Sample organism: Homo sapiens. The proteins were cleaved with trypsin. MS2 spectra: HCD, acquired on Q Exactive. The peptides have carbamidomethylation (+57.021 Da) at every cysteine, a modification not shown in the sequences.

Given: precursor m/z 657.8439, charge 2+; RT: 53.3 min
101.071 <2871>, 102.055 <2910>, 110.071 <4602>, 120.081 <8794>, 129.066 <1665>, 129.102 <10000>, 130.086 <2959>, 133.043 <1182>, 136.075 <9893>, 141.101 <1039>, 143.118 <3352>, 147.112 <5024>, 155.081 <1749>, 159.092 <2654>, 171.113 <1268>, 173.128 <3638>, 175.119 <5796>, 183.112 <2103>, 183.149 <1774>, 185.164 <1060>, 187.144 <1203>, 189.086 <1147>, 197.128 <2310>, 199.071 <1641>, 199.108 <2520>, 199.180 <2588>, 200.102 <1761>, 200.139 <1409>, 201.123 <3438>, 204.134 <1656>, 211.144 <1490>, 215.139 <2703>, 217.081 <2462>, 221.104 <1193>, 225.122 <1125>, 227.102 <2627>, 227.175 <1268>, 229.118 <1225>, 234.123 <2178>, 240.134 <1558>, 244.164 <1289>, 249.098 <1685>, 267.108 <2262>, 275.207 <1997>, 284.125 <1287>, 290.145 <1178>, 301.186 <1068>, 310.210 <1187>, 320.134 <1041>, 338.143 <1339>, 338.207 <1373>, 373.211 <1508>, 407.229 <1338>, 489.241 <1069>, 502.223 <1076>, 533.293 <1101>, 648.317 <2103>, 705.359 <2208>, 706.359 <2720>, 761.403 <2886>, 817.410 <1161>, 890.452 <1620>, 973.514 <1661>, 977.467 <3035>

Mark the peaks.
y1 +K at 147.112, y2 +K at 275.207, y4 +EE at 533.293, y5 +D at 648.317, y6 +L at 761.403, y7 +E at 890.452, y8 +S at 977.467, y8 2+ at 489.241, b2 +(-17.03)-QL at 225.122, b3 +L at 338.207, y1-H2O at 129.102, y1-NH3 at 130.086, b4-H2O at 407.229, a2 at 197.128, a3 at 310.210, immonium Q at 101.071, immonium E at 102.055

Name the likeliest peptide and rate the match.
(-17.03)-QLLSELDEEKK
ID confidence: 99%

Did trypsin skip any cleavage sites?
Count: 1. Location: after K10.

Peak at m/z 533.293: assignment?
Ion y4 is the peak at m/z 533.293: the last 4 residues (EEKK), charge 1+.